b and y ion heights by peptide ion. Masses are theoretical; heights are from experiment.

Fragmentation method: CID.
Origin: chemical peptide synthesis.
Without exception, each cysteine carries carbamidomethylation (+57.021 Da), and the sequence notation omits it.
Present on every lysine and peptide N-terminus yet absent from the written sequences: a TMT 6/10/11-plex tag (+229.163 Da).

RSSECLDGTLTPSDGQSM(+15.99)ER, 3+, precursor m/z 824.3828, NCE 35
345.1926	4	b4^2
425.2079	4	b5^2
473.3033	2	b2
481.7500	2	b6^2
511.7140	14	y9^2
538.2290	6	y4
539.2634	100	b7^2
562.2379	6	y10^2
567.7742	4	b8^2
618.2980	22	b9^2
666.2875	8	y5
674.8400	35	b10^2
689.3780	6	b4
723.3090	20	y6
725.3639	37	b11^2
773.8903	12	b12^2
838.3359	4	y7
874.9197	27	b14^2
925.3680	6	y8
962.4927	2	b6
1022.4208	41	y9
1077.5197	4	b7
1123.4684	12	y10
1149.0148	4	b19^2
1235.5887	2	b9
1236.5525	4	y11
1348.6729	4	b10
1394.6216	10	y13
1449.7205	4	b11

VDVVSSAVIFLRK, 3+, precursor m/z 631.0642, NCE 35
188.6415	2	y1^2
266.6920	3	y2^2
323.2341	2	y3^2
329.2386	11	b1
376.2757	29	y1
396.7683	3	y4^2
444.2656	62	b2
453.3103	3	y5^2
502.8445	4	y6^2
532.3768	4	y2
538.3631	3	y7^2
543.3340	23	b3
581.8791	5	y8^2
642.4024	12	b4
645.4609	3	y3
674.9293	27	y10^2
724.4636	100	y11^2
729.4344	9	b5
758.4584	23	b12^2
781.9770	82	y12^2
792.5293	10	y4
816.4664	4	b6
887.5035	22	b7
905.6134	10	y5
986.5720	22	b8
1004.6818	4	y6
1075.7189	3	y7
1099.6560	5	b9
1162.7510	2	y8
1249.7830	5	y9
1348.8514	2	y10
1359.8085	1	b11

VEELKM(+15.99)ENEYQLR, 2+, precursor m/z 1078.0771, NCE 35
329.2386	10	b1
416.2616	7	y3
458.2812	26	b2
579.3250	82	y4
587.3238	45	b3
602.8542	1	b6^2
667.3755	1	b7^2
700.4079	27	b4
708.3675	24	y5
724.3970	4	b8^2
728.3768	6	y9^2
784.9188	32	y10^2
788.9183	12	b9^2
822.4105	100	y6
849.4401	39	y11^2
870.4500	10	b10^2
913.9614	29	y12^2
934.4792	23	b11^2
951.4531	42	y7
991.0212	42	b12^2
1057.6658	75	b5
1098.4884	17	y8
1204.7012	7	b6
1333.7438	35	b7
1447.7867	11	b8
1455.7463	12	y9
1568.8304	13	y10
1576.8292	33	b9
1697.8730	12	y11
1739.8926	7	b10
1826.9155	8	y12
1867.9512	4	b11
1981.0353	25	b12